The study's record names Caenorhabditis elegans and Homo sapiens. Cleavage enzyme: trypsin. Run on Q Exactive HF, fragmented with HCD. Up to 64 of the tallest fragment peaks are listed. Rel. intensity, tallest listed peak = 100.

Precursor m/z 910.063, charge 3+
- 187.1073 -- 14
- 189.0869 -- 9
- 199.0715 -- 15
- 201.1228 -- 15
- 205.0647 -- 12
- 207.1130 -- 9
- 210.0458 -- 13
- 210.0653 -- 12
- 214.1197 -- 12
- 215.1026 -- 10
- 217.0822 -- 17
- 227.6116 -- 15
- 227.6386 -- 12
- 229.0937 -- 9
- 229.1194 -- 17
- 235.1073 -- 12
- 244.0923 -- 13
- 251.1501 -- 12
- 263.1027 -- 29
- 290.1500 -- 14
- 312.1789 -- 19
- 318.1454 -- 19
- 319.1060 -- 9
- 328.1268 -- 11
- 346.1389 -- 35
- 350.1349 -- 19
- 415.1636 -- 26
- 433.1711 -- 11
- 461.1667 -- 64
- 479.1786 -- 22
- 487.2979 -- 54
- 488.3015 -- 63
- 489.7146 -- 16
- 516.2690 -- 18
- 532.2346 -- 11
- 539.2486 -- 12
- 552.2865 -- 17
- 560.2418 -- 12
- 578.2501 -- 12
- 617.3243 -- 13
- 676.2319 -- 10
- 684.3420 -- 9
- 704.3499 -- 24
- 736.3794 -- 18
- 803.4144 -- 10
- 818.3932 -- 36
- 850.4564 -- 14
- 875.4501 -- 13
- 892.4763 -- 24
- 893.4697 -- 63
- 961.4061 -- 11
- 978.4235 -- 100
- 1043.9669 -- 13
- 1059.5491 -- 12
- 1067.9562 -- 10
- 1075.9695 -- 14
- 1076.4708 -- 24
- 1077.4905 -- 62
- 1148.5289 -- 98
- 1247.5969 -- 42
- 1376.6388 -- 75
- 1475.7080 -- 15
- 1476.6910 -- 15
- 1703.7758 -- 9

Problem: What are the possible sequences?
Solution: ESFDVGM[Oxidation]NENNVEVAVC[Carbamidomethyl]NSTGFHR, high, 99%

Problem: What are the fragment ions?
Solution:
m/z 187.1073: internal DV-CO
m/z 189.0869: a2
m/z 199.0715: b2-H2O
m/z 201.1228: internal VE-CO
m/z 205.0647: internal GM[Oxidation]
m/z 207.1130: internal SF-CO
m/z 214.1197: internal NV
m/z 215.1026: internal DV
m/z 217.0822: b2
m/z 229.0937: internal NN
m/z 229.1194: internal VE
m/z 235.1073: internal SF
m/z 244.0923: internal NE
m/z 263.1027: internal FD
m/z 312.1789: y2
m/z 319.1060: internal GM[Oxidation]N
m/z 346.1389: b3-H2O
m/z 350.1349: internal SFD
m/z 461.1667: b4-H2O
m/z 479.1786: b4
m/z 489.7146: y8++
m/z 516.2690: y4
m/z 539.2486: y9++
m/z 560.2418: b5-H2O
m/z 578.2501: b5
m/z 704.3499: y6
m/z 818.3932: y7
m/z 978.4235: y8
m/z 1043.9669: y19-CH4SO++
m/z 1075.9695: y19++
m/z 1076.4708: y19++ iso1
m/z 1077.4905: y9
m/z 1148.5289: y10
m/z 1247.5969: y11
m/z 1376.6388: y12
m/z 1475.7080: y13

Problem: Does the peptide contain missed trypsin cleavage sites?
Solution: There are none.

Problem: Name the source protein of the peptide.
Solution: Proteasome subunit alpha type-2 (pas-2, Q27488, Caenorhabditis elegans), residues 195 to 218.

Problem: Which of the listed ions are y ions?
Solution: y2, y4, y6, y7, y8, y9, y10, y11, y12, y13 and y19.